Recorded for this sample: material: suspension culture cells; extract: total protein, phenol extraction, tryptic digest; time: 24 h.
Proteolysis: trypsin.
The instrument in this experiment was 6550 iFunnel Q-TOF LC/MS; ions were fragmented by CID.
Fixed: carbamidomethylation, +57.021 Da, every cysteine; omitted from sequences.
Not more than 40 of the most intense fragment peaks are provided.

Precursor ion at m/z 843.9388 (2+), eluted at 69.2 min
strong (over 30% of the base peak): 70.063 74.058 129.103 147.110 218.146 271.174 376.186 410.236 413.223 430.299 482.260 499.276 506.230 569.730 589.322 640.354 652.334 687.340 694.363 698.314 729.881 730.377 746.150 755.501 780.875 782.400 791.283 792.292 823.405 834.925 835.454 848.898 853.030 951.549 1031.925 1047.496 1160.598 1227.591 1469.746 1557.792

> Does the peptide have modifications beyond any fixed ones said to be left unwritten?
No.

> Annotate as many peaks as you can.
147.11	y1 +K
218.15	y2 +A
589.32	y5 +ELE
823.41	y7 +SF
1047.50	y9 +SH
1160.60	y10 +L
694.36	y13++ +GGI
729.88	y14++ +A
640.35	b7
1227.59	b12
1469.75	b14 +LE
129.10	y1-H2O
834.93	parent-H2O++
730.38	y14++ isotope

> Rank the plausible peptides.
LDAGGILSHSFELEAK - 0.99

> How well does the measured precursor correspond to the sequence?
The error is +0.4 ppm, given a calculated m/z of 843.9385.